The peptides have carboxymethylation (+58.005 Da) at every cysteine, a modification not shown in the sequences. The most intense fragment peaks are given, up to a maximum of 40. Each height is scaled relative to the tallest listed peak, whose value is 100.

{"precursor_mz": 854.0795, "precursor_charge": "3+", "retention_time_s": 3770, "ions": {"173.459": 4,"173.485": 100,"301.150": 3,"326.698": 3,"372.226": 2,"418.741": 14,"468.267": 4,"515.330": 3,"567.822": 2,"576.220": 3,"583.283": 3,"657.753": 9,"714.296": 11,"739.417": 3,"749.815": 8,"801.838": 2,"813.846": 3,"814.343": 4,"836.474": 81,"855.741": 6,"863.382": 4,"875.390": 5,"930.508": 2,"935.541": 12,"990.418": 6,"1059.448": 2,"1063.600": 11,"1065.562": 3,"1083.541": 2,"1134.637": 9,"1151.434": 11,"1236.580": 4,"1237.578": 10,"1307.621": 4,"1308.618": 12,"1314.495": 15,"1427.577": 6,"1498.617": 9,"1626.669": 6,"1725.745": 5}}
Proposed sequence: RPVDDYENCYLAQVPSHAVVAR [90%]
PTMs: only the fixed ones
Elemental formula: C111H170N32O36S
Error: -0.4 ppm
Backbone bonds with an ion: 9 of 21
Observed mass: 2559.217 Da
Fragment ions: 515.33 y(5), 326.70 y(6)++, 739.42 y(7), 836.47 y(8), 418.74 y(8)++, 935.54 y(9), 1063.60 y(10), 1134.64 y(11), 567.82 y(11)++, 583.28 b(5), 875.39 b(7)

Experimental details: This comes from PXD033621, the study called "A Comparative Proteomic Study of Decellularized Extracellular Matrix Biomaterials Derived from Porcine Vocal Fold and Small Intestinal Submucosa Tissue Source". Material from Sus scrofa was analysed. The sample: material: vocal fold; treatment: native (not decellularized). The sample was digested using trypsin. Source instrument: Orbitrap Fusion.